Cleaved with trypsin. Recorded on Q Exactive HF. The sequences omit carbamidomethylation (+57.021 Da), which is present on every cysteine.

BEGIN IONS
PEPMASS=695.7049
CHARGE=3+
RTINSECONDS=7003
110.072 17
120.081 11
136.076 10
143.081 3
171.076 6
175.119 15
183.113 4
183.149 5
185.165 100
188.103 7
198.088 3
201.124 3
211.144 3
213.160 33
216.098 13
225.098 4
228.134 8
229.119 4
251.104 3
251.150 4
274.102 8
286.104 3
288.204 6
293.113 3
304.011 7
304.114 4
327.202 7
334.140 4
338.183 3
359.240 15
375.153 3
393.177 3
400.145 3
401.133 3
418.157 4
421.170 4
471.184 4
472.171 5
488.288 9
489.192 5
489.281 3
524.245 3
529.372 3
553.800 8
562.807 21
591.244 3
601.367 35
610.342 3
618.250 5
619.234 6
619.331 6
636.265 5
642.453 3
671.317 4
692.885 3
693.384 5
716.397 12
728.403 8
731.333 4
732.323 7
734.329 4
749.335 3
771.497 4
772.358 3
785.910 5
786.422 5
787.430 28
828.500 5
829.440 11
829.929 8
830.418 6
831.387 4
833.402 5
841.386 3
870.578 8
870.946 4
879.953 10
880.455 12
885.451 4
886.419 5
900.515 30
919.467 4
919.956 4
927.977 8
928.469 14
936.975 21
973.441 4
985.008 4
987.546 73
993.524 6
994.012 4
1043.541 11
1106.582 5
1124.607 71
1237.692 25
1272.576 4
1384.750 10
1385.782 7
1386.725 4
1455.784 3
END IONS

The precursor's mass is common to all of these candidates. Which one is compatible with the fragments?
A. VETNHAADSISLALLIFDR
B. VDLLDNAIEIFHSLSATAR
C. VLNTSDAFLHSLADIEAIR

C, VLNTSDAFLHSLADIEAIR. Matched b and y ion counts: 3 for A, 2 for B and 22 for C.

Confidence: 0.99
Annotation:
* 110.072 = immonium H
* 120.081 = immonium F
* 175.119 = y1
* 183.113 = SL-H2O internal
* 185.165 = a2
* 188.103 = NT-CO internal
* 198.088 = NT-H2O internal
* 201.124 = SL internal
* 213.160 = b2
* 216.098 = NT internal
* 225.098 = HS internal
* 228.134 = LN internal
* 229.119 = DI internal
* 251.150 = LH internal
* 274.102 = SDA internal
* 286.104 = TSD-H2O internal
* 288.204 = y2
* 304.114 = TSD internal
* 327.202 = b3
* 334.140 = DAF internal
* 338.183 = LHS internal
* 359.240 = y3
* 375.153 = TSDA internal
* 418.157 = NTSD internal
* 421.170 = SDAF internal
* 488.288 = y4
* 553.800 = y10-H2O 2+
* 562.807 = y10 2+
* 601.367 = y5
* 610.342 = y11-H2O 2+
* 692.885 = y12 2+
* 693.384 = y12 2+ 13C
* 716.397 = y6
* 728.403 = y13 2+
* 785.910 = y14 2+
* 787.430 = y7
* 831.387 = b8-NH3
* 870.946 = y16-H2O 2+
* 879.953 = y16 2+
* 880.455 = y16 2+ 13C
* 900.515 = y8
* 927.977 = y17-H2O 2+
* 928.469 = y17-NH3 2+
* 936.975 = y17 2+
* 985.008 = y18-NH3 2+
* 987.546 = y9
* 993.524 = y18 2+
* 1124.607 = y10
* 1237.692 = y11
* 1384.750 = y12
* 1455.784 = y13